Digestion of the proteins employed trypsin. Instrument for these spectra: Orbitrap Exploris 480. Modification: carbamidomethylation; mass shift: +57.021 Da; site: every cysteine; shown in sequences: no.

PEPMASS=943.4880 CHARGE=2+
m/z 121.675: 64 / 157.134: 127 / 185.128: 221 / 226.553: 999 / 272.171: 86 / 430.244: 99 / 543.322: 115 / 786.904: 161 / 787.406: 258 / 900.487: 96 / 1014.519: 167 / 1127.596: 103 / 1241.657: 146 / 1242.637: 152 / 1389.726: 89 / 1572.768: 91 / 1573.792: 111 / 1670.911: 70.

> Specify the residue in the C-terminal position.
R (arginine).

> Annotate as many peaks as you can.
272.171: y2, 430.244: y4, 543.322: y5, 787.406: y7, 900.487: y8, 1014.519: y9, 1127.596: y10, 1241.657: y12, 786.904: y15++, 185.128: b2, 157.134: a2

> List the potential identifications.
1. ALEPSFGGINLEDISAPR 99%

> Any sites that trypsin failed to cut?
It has none.

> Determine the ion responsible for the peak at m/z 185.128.
What appears at m/z 185.128 is b2, namely the first 2 residues (AL), charge 1+.